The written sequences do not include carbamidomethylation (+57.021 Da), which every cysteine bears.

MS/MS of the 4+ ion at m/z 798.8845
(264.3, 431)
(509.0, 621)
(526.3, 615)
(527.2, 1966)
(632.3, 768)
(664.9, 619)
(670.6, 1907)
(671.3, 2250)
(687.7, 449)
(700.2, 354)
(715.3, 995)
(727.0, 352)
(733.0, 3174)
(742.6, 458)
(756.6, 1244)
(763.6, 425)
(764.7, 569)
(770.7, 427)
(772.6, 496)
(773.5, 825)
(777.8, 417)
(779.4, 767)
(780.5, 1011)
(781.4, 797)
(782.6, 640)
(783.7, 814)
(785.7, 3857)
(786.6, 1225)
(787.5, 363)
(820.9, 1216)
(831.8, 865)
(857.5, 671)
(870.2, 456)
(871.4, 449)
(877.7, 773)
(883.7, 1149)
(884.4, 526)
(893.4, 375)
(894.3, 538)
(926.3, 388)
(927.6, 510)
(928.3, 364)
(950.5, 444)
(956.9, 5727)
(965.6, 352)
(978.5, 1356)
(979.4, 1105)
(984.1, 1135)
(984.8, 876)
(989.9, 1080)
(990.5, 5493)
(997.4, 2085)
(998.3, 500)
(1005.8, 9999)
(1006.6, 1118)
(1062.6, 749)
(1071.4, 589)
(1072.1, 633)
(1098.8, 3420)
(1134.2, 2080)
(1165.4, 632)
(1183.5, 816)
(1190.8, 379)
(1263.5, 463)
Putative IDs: {"SHTSTADLLAWPQQQHQPDGHAASTPSPAR": "99%"}
PTMs: none
Chemical formula: C136H206N44O46
Theoretical neutral mass: 3191.5133 Da
Precursor neutral mass: 3191.509 Da
What each peak is:
- 1005.8: y19^2+
- 956.9: y18^2+
- 990.5: y28^3+
- 1098.8: y20^2+
- 733.0: y20^3+
- 997.4: b10
- 1134.2: y21^2+
- 527.2: y5
- 756.6: y21^3+ or y15-NH3^2+
- 715.3: y7
- 831.8: y23^3+
- 1183.5: b11
- 857.5: y9
- 526.3: y11^2+
- 998.3: b10 iso1
- 1263.5: y13
- 264.3: y5^2+
- 926.3: b9
- 700.2: b7
- 965.6: b17^2+

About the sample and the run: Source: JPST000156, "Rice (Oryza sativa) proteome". The biological material was derived from Oryza sativa. The sample: material: undifferentiated cultured cells; extract: tryptic digest; fraction: IEF fraction 4. Proteins were proteolysed with trypsin. These spectra were measured on LTQ Orbitrap. The fragment scans are low resolution (about ±0.5 m/z).